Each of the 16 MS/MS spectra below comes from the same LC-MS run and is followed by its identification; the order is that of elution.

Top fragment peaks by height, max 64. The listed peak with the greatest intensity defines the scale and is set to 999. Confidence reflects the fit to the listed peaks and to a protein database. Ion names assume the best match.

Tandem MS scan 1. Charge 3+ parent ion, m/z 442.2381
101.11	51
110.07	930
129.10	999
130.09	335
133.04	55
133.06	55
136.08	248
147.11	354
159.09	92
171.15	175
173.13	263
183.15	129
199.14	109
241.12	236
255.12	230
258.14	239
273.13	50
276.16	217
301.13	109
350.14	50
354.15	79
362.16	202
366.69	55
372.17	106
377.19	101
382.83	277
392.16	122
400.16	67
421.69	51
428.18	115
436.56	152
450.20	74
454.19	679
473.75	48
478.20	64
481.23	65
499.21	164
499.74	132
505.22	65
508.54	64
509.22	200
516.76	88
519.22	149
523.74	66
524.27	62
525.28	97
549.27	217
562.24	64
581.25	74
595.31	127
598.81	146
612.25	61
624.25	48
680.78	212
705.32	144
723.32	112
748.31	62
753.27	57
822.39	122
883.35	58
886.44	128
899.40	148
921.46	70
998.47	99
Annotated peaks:
| m/z | ion |
|---|---|
| 147.11 | y1 +K |
| 276.16 | y2 +E |
| 705.32 | y5 +WQD |
| 421.69 | y6^2 +H |
| 899.40 | y7 +G |
| 450.20 | y7^2 |
| 998.47 | y8 +V |
| 499.74 | y8^2 |
| 549.27 | y9^2 +V |
| 598.81 | y10^2 +V |
| 525.28 | b9^2 |
| 129.10 | y1-18 |
| 130.09 | y1-17 |
| 258.14 | y2-18 |
| 516.76 | b9-17^2 |
| 101.11 | a1 |
| 436.56 | precursor-17^3 |
| 509.22 | int. GHWQ |
| 110.07 | H immonium |
| 159.09 | W immonium |
Best match: KVVVGHWQDEK (prob. 99%)
Modifications: none
Cleavages seen: 8 of 10
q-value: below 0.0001

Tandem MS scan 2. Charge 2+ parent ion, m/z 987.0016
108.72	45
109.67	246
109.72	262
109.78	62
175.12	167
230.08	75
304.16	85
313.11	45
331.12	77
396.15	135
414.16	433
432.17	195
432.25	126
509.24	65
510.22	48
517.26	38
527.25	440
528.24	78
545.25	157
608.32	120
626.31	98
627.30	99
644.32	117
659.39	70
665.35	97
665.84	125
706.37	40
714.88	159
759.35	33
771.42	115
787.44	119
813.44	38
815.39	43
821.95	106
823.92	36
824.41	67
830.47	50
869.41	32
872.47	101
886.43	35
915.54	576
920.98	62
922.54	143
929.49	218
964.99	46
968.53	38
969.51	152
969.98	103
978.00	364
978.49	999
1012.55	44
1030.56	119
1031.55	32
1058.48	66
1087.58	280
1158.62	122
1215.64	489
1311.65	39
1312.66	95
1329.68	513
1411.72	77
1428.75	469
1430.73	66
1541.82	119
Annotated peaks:
| m/z | ion |
|---|---|
| 175.12 | y1 +R |
| 304.16 | y2 +E |
| 432.25 | y3 +K |
| 659.39 | y5 +NI |
| 787.44 | y6 +Q |
| 915.54 | y7 +K |
| 1030.56 | y8 +D |
| 1087.58 | y9 +G |
| 1158.62 | y10 +A |
| 1215.64 | y11 +G |
| 608.32 | y11^2 |
| 1329.68 | y12 +N |
| 665.35 | y12^2 |
| 1428.75 | y13 +V |
| 714.88 | y13^2 |
| 771.42 | y14^2 +I |
| 821.95 | y15^2 +T |
| 872.47 | y16^2 +T |
| 929.49 | y17^2 +N |
| 230.08 | b2 +DN |
| 331.12 | b3 +T |
| 432.17 | b4 +T |
| 545.25 | b5 +I |
| 644.32 | b6 +V |
| 815.39 | b8 +NG |
| 886.43 | b9 +A |
| 1058.48 | b11 +GD |
| 1012.55 | y8-18 |
| 1312.66 | y12-17 |
| 1411.72 | y13-17 |
| 706.37 | y13-17^2 |
| 920.98 | y17-17^2 |
| 313.11 | b3-18 |
| 414.16 | b4-18 |
| 527.25 | b5-18 |
| 626.31 | b6-18 |
| 627.30 | b6-17 |
| 517.26 | a5 |
| 978.00 | precursor-18^2 |
| 978.49 | precursor-17^2 |
| 665.84 | y12^2 M+1 |
Best match: DNTTIVNGAGDKQNIKER (prob. 99%)
Modifications: none
Cleavages seen: 16 of 17
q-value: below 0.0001

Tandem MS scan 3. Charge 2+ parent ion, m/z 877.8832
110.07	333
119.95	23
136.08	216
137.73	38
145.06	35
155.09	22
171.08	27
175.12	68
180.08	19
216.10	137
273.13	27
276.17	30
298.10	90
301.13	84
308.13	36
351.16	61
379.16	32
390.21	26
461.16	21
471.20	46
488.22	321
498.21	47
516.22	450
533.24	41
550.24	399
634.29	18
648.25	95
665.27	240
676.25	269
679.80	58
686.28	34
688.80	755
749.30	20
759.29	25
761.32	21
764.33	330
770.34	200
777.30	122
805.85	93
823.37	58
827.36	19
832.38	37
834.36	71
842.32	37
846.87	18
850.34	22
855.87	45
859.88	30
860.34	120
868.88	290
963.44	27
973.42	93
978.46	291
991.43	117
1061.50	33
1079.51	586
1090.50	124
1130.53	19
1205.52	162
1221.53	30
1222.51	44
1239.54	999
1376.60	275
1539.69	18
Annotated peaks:
| m/z | ion |
|---|---|
| 175.12 | y1 +R |
| 276.17 | y2 +T |
| 390.21 | y3 +N |
| 550.24 | y4 +C[+57.0215] |
| 665.27 | y5 +D |
| 764.33 | y6 +V |
| 978.46 | y8 +TI |
| 1079.51 | y9 +T |
| 1239.54 | y10 +C[+57.0215] |
| 1376.60 | y11 +H |
| 688.80 | y11^2 |
| 770.34 | y12^2 +Y |
| 805.85 | y13^2 +A |
| 145.06 | b2 +SG |
| 216.10 | b3 +A |
| 379.16 | b4 +Y |
| 516.22 | b5 +H |
| 676.25 | b6 +C[+57.0215] |
| 777.30 | b7 +T |
| 991.43 | b9 +TI |
| 1090.50 | b10 +V |
| 1205.52 | b11 +D |
| 1061.50 | y9-18 |
| 1221.53 | y10-18 |
| 1222.51 | y10-17 |
| 679.80 | y11-18^2 |
| 761.32 | y12-18^2 |
| 498.21 | b5-18 |
| 759.29 | b7-18 |
| 860.34 | b8-18 |
| 973.42 | b9-18 |
| 351.16 | a4 |
| 488.22 | a5 |
| 648.25 | a6 |
| 749.30 | a7 |
| 868.88 | precursor-18^2 |
| 273.13 | int. YH-28 |
| 298.10 | int. HC[+57.0215] |
| 301.13 | int. YH |
| 461.16 | int. YHC[+57.0215] |
| 110.07 | H immonium |
| 136.08 | Y immonium |
Best match: SGAYHC[+57.0215]TTIVDC[+57.0215]NTR (prob. 99%)
Modifications: carbamidomethylation on C6 and carbamidomethylation on C12
Cleavages seen: 12 of 14
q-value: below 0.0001

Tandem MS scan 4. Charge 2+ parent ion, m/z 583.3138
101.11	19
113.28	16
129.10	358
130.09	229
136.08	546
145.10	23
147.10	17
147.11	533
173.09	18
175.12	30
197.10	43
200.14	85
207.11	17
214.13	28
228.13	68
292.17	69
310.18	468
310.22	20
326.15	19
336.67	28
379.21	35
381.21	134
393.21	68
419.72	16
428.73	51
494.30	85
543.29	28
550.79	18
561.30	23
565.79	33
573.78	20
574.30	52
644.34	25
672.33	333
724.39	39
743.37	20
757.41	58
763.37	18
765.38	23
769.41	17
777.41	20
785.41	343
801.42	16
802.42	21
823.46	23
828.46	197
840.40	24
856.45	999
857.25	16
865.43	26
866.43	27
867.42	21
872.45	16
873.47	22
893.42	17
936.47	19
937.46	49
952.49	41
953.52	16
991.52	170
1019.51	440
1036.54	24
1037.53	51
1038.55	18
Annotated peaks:
| m/z | ion |
|---|---|
| 147.11 | y1 +K |
| 310.18 | y2 +Y |
| 381.21 | y3 +A |
| 494.30 | y4 +L |
| 823.46 | y7 +VTE |
| 952.49 | y8 +E |
| 214.13 | b2 +GR |
| 543.29 | b5 +EVT |
| 672.33 | b6 +E |
| 336.67 | b6^2 |
| 785.41 | b7 +L |
| 393.21 | b7^2 |
| 856.45 | b8 +A |
| 428.73 | b8^2 |
| 1019.51 | b9 +Y |
| 129.10 | y1-18 |
| 130.09 | y1-17 |
| 292.17 | y2-18 |
| 197.10 | b2-17 |
| 326.15 | b3-17 |
| 419.72 | b8-18^2 |
| 644.34 | a6 |
| 757.41 | a7 |
| 828.46 | a8 |
| 991.52 | a9 |
| 101.11 | K immonium |
| 136.08 | Y immonium |
Best match: GREVTELAYK (prob. 99%)
Modifications: none
Cleavages seen: 7 of 9
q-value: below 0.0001

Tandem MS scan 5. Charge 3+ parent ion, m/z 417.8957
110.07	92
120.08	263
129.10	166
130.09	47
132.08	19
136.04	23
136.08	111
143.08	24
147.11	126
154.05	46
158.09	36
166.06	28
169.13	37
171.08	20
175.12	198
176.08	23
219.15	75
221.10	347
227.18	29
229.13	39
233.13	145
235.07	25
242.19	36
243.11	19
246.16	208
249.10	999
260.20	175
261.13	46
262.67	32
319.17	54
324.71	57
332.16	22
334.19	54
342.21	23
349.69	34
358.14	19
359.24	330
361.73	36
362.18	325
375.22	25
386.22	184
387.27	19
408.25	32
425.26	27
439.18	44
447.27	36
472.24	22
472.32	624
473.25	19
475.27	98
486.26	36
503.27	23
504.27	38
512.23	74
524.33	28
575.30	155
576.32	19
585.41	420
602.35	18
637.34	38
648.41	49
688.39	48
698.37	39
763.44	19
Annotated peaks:
| m/z | ion |
|---|---|
| 147.11 | y1 +K |
| 648.41 | y5 |
| 324.71 | y5^2 |
| 763.44 | y6 +D |
| 503.27 | y8^2 +NQ |
| 129.10 | y1-18 |
| 130.09 | y1-17 |
| 219.15 | a2 |
| 120.08 | F immonium |
| 136.08 | Y immonium |
Best match: FVNQDPYLKK (prob. 85%)
Modifications: none
Cleavages seen: 4 of 9
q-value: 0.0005
Probably co-isolated: M[+15.9949]LAEDLK (2+, m/z 418.21): y2 260.20, b2 261.13, b3 332.16, y3 375.22, y4 504.27, y5 575.30, y6 688.39

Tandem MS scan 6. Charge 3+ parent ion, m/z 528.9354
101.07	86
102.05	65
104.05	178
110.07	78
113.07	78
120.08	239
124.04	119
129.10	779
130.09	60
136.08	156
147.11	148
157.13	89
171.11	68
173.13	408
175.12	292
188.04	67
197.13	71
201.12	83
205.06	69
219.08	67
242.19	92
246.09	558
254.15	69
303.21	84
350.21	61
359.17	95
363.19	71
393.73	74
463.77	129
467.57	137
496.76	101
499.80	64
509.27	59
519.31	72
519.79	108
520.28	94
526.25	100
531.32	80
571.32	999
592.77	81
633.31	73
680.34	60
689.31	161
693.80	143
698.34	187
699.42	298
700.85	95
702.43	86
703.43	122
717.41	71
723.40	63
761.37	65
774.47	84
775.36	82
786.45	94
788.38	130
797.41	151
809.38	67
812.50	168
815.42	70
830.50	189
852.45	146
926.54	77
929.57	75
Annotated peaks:
| m/z | ion |
|---|---|
| 147.11 | y1 +K |
| 363.19 | y3 +TD |
| 526.25 | y4 +Y |
| 788.38 | y6 +VY |
| 698.34 | b8 |
| 797.41 | b9 +V |
| 129.10 | y1-18 |
| 130.09 | y1-17 |
| 136.08 | Y immonium |
Best match: KPTDGAAGVVYYTDK (prob. 90%)
Modifications: none
Cleavages seen: 5 of 14
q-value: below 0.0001
Probably co-isolated: MNIKPLADR (2+, m/z 529.29): y1 175.12, b2 246.09, b3 359.17, y5 571.32, y7 812.50, y8 926.54

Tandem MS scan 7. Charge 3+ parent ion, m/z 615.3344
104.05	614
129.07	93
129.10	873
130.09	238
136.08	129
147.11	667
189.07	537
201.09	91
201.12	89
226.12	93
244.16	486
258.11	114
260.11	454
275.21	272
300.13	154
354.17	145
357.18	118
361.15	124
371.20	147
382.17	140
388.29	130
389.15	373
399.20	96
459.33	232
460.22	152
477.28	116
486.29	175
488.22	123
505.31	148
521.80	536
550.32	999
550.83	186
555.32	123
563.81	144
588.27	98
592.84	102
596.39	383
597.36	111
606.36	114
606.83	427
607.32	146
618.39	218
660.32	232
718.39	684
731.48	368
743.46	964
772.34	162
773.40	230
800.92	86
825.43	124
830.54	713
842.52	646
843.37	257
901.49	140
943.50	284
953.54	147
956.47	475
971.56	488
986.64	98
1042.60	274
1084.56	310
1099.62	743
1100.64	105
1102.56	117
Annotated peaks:
| m/z | ion |
|---|---|
| 147.11 | y1 +K |
| 244.16 | y2 +P |
| 660.32 | y6 |
| 773.40 | y7 +I |
| 901.49 | y8 +K |
| 563.81 | y10^2 +PQ |
| 555.32 | b5 |
| 718.39 | b6 +Y |
| 943.50 | b8 +PQ |
| 592.84 | b10^2 +KI |
| 800.92 | b14^2 |
| 129.10 | y1-18 |
| 130.09 | y1-17 |
| 136.08 | Y immonium |
Best match: AIRDVYPQKISEAEPK (prob. 90%)
Modifications: none
Cleavages seen: 7 of 15
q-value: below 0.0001
Probably co-isolated: MGAEVFHALKK (2+, m/z 615.84): b2 189.07, b3 260.11, y2 275.21, y3 388.29, b4 389.15, y4 459.33, b5 488.22, y5 596.39, y6 743.46, b7 772.34, y7 842.52, b9 956.47, y8 971.56, y9 1042.60, b10 1084.56, y10 1099.62

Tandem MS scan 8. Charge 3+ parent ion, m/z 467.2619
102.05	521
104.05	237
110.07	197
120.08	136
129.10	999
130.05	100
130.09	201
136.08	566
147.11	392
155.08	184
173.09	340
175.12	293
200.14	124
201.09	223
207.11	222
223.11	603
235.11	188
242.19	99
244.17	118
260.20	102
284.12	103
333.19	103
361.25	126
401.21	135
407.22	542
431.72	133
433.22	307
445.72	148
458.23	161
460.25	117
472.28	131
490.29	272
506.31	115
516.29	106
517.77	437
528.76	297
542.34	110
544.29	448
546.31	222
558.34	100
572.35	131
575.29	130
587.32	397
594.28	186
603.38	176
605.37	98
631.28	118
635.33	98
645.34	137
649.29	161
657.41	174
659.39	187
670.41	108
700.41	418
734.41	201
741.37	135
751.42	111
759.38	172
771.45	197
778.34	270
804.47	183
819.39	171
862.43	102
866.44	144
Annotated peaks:
| m/z | ion |
|---|---|
| 147.11 | y1 +K |
| 333.19 | y2 +W |
| 544.29 | y4 +PN |
| 645.34 | y5 +T |
| 759.38 | y6 +N |
| 242.19 | b2 +IK |
| 129.10 | y1-18 |
| 130.09 | y1-17 |
| 741.37 | y6-18 |
| 635.33 | y11-17^2 |
Best match: IKVSNVNTPNWK (prob. 90%)
Modifications: none
Cleavages seen: 6 of 11
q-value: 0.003
Probably co-isolated: YAIANNLR (2+, m/z 467.76): y1 175.12, b2 235.11, y4 516.29, y5 587.32, y6 700.41, y7 771.45

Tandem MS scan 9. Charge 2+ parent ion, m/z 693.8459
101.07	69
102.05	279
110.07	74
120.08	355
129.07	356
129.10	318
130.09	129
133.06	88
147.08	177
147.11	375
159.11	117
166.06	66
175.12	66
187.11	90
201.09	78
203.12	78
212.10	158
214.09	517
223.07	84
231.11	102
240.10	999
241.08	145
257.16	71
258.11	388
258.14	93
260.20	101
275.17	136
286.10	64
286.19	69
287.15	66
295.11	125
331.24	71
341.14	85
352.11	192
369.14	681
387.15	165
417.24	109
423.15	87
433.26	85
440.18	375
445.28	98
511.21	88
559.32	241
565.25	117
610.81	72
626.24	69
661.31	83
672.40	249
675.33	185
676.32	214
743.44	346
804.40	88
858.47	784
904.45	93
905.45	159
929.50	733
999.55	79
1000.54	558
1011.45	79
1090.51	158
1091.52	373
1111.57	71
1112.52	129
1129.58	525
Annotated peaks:
| m/z | ion |
|---|---|
| 147.11 | y1 +K |
| 260.20 | y2 +I |
| 331.24 | y3 +A |
| 445.28 | y4 +N |
| 559.32 | y5 +N |
| 672.40 | y6 +L |
| 743.44 | y7 +A |
| 858.47 | y8 +D |
| 929.50 | y9 +A |
| 1000.54 | y10 +A |
| 1129.58 | y11 +E |
| 258.11 | b2 +EQ |
| 387.15 | b3 +E |
| 129.10 | y1-18 |
| 130.09 | y1-17 |
| 1111.57 | y11-18 |
| 240.10 | b2-18 |
| 369.14 | b3-18 |
| 440.18 | b4-18 |
| 511.21 | b5-18 |
| 626.24 | b6-18 |
| 102.05 | a1 |
| 201.09 | int. EA |
| 101.07 | Q immonium |
Best match: EQEAADALNNAIK (prob. 99%)
Modifications: none
Cleavages seen: 11 of 12
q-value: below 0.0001

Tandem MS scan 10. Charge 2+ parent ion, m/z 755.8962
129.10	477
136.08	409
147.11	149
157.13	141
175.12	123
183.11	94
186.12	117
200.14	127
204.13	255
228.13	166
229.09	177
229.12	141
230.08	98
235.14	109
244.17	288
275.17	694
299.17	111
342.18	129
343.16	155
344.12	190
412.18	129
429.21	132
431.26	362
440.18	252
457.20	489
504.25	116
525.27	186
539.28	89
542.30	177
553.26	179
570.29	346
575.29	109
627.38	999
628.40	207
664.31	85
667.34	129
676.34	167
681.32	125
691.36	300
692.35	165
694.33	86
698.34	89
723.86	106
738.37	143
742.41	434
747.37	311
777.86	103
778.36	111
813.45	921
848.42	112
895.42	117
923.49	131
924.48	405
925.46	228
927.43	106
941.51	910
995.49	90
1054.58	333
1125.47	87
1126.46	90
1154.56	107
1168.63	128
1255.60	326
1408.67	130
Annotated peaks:
| m/z | ion |
|---|---|
| 147.11 | y1 +K |
| 204.13 | y2 +G |
| 275.17 | y3 +A |
| 431.26 | y5 +GV |
| 627.38 | y7 +PV |
| 742.41 | y8 +D |
| 813.45 | y9 +A |
| 941.51 | y10 +Q |
| 1054.58 | y11 +L |
| 1168.63 | y12 +N |
| 229.12 | b2 +ID |
| 343.16 | b3 +N |
| 457.20 | b4 +N |
| 570.29 | b5 +L |
| 698.34 | b6 +Q |
| 129.10 | y1-18 |
| 186.12 | y2-18 |
| 923.49 | y10-18 |
| 924.48 | y10-17 |
| 440.18 | b4-17 |
| 553.26 | b5-17 |
| 681.32 | b6-17 |
| 429.21 | a4 |
| 542.30 | a5 |
| 200.14 | int. NL-28 |
| 228.13 | int. NL |
| 229.09 | int. NN |
| 230.08 | int. DN |
| 342.18 | int. NNL |
| 344.12 | int. DNN |
| 412.18 | int. QADP |
Best match: IDNNLQADPVGVAGK (prob. 99%)
Modifications: none
Cleavages seen: 11 of 14
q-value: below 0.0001

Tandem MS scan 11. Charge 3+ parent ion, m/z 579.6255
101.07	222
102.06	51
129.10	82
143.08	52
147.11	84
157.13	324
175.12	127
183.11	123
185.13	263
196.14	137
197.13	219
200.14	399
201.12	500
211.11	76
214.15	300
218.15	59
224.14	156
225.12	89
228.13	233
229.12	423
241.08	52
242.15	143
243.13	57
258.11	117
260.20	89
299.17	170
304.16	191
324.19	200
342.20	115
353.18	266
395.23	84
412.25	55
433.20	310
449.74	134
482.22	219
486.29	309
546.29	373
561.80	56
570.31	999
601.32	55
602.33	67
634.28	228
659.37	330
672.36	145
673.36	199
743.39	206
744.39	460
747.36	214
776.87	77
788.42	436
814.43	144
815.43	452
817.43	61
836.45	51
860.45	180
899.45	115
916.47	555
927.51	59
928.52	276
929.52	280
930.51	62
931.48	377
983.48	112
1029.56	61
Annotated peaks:
| m/z | ion |
|---|---|
| 147.11 | y1 +K |
| 218.15 | y2 +A |
| 983.48 | y10 |
| 776.87 | y15^2 |
| 185.13 | b2 +AL |
| 304.16 | b6^2 |
| 129.10 | y1-18 |
| 200.14 | y2-18 |
| 201.12 | y2-17 |
| 395.23 | b4-18 |
| 157.13 | a2 |
| 102.06 | E immonium |
Best match: ALVEGHFPDAGVNPDAK (prob. 90%)
Modifications: none
Cleavages seen: 5 of 16
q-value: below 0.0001
Probably co-isolated: EVLAAADPELK (2+, m/z 578.32): b2 229.12, y2 260.20, b3 342.20, y4 486.29, y5 601.32, y6 672.36, y7 743.39, y8 814.43, y9 927.51

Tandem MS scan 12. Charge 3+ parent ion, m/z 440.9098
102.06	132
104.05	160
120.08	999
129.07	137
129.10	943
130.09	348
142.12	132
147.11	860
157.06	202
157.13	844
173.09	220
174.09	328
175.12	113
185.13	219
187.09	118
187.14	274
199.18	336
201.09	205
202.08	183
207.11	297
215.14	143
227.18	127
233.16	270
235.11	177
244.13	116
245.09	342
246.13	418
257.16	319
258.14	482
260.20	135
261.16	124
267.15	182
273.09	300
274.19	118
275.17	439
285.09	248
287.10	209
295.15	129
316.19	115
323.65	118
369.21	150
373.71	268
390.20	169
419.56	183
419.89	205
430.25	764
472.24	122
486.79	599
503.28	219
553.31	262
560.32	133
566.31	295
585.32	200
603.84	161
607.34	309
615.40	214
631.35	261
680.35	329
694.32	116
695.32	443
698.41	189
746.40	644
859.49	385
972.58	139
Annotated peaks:
| m/z | ion |
|---|---|
| 147.11 | y1 +K |
| 275.17 | y2 +Q |
| 390.20 | y3 +D |
| 503.28 | y4 +L |
| 316.19 | y5^2 +K |
| 746.40 | y6 +D |
| 373.71 | y6^2 |
| 859.49 | y7 +I |
| 430.25 | y7^2 |
| 972.58 | y8 +L |
| 486.79 | y8^2 |
| 560.32 | y9^2 +F |
| 603.84 | y10^2 +S |
| 202.08 | b2 +NS |
| 129.10 | y1-18 |
| 130.09 | y1-17 |
| 257.16 | y2-18 |
| 258.14 | y2-17 |
| 187.09 | y3-17^2 |
| 174.09 | a2 |
| 199.18 | int. LI-28 |
| 207.11 | int. SF-28 |
| 227.18 | int. LI |
| 233.16 | int. FL-28 |
| 235.11 | int. SF |
| 244.13 | int. DK |
| 261.16 | int. FL |
| 472.24 | int. DKLD |
| 120.08 | F immonium |
Best match: NSFLIDKLDQK (prob. 99%)
Modifications: none
Cleavages seen: 10 of 10

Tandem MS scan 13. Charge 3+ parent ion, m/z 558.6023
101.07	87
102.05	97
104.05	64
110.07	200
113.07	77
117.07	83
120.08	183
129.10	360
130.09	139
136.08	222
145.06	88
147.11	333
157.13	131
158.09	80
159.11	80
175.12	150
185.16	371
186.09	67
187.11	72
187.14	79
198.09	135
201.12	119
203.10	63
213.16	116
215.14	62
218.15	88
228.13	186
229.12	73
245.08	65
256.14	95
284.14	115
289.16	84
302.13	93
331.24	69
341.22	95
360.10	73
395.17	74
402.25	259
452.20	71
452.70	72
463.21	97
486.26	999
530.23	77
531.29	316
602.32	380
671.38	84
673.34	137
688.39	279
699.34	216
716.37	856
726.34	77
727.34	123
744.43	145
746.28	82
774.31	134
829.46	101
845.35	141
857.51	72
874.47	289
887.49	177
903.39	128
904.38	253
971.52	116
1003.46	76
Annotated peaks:
| m/z | ion |
|---|---|
| 175.12 | y1 +R |
| 402.25 | y3 +IN |
| 531.29 | y4 +E |
| 602.32 | y5 +A |
| 716.37 | y6 +N |
| 829.46 | y7 +I |
| 187.11 | b2 +VS |
| 302.13 | b3 +D |
| 774.31 | b7 |
| 845.35 | b8 +A |
| 158.09 | y1-17 |
| 699.34 | y6-17 |
| 159.11 | a2 |
| 360.10 | int. DED |
| 102.05 | E immonium |
Best match: VSDIDEDAINAEINR (prob. 99%)
Modifications: none
Cleavages seen: 9 of 14
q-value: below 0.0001

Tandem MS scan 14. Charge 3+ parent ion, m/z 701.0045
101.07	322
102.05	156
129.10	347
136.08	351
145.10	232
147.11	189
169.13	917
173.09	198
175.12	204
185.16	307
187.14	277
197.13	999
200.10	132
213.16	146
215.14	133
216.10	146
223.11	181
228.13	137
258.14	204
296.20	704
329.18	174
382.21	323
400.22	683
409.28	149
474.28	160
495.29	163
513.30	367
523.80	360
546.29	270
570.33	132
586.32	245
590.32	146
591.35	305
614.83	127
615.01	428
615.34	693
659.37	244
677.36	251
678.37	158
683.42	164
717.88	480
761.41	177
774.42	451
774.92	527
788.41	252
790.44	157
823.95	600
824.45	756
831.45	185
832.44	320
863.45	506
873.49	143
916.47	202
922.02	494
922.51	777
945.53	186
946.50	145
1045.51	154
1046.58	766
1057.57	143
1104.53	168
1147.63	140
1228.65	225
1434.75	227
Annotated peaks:
| m/z | ion |
|---|---|
| 175.12 | y1 +R |
| 546.29 | y4 +EEL |
| 659.37 | y5 +I |
| 788.41 | y6 +E |
| 916.47 | y7 +Q |
| 1045.51 | y8 +E |
| 215.14 | b2 +TI |
| 400.22 | y3-17 |
| 197.13 | b2-18 |
| 187.14 | a2 |
| 101.07 | Q immonium |
| 102.05 | E immonium |
Best match: TIQDELGGGGQEQEIEELR (prob. 90%)
Modifications: none
Cleavages seen: 7 of 18
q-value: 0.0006
Probably co-isolated: SGIPVVIGETTPETKPVFTK (3+, m/z 700.73): y1 147.11, b3 258.14, y5 591.35, y9 1046.58, y10 1147.63, y13 1434.75

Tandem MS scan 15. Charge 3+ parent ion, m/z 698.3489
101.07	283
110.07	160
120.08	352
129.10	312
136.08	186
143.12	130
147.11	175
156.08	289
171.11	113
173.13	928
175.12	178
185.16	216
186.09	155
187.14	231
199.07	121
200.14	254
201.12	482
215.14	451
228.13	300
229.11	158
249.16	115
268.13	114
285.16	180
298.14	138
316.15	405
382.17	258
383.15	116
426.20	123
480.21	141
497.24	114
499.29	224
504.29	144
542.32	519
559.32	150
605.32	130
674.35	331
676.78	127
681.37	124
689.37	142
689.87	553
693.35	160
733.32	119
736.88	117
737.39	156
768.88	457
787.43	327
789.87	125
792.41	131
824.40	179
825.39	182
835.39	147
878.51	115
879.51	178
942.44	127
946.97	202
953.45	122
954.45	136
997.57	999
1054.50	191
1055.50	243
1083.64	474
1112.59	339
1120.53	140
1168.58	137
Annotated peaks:
| m/z | ion |
|---|---|
| 147.11 | y1 +K |
| 504.29 | y4 +PLM[+15.9949] |
| 835.39 | y7 +SDE |
| 768.88 | y13^2 |
| 946.97 | y16^2 +DLQ |
| 201.12 | b2 +SL |
| 316.15 | b3 +D |
| 129.10 | y1-18 |
| 736.88 | y13-64^2 |
| 824.40 | y14-17^2 |
| 298.14 | b3-18 |
| 173.13 | a2 |
| 101.07 | Q immonium |
| 136.08 | Y immonium |
| 737.39 | y13-64^2 M+1 |
Best match: SLDLQPYVDKVSDEPLM[+15.9949]K (prob. 90%)
Modifications: oxidation on M17
Cleavages seen: 6 of 17
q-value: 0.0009

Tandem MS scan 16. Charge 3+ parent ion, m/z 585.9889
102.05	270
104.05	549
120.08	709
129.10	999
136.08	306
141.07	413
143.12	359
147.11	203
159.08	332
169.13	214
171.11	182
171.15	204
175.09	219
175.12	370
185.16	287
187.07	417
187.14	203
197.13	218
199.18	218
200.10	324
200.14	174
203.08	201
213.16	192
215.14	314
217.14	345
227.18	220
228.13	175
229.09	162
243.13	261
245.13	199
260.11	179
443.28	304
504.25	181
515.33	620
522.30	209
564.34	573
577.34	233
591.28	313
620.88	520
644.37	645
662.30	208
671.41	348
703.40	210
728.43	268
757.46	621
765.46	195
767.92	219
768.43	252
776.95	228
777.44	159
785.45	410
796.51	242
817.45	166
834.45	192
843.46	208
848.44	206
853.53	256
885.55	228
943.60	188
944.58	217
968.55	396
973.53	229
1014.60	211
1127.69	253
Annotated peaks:
| m/z | ion |
|---|---|
| 175.12 | y1 +R |
| 515.33 | y5 |
| 644.37 | y6 +E |
| 757.46 | y7 +L |
| 885.55 | y8 +K |
| 443.28 | y8^2 |
| 1014.60 | y9 +E |
| 1127.69 | y10 +L |
| 564.34 | y10^2 |
| 620.88 | y11^2 +I |
| 671.41 | y12^2 +T |
| 728.43 | y13^2 +N |
| 785.45 | y14^2 +N |
| 187.07 | b2 +AD |
| 776.95 | y14-17^2 |
| 834.45 | y15-17^2 |
| 159.08 | a2 |
| 102.05 | E immonium |
Best match: ADNNTILEKLEGLVAR (prob. 99%)
Modifications: none
Cleavages seen: 11 of 15
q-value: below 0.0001

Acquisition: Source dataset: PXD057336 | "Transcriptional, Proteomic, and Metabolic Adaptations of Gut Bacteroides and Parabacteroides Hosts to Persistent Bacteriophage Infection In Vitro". The peptides come from proteins digested with trypsin. MS/MS on Orbitrap Exploris 480, fragmentation by HCD.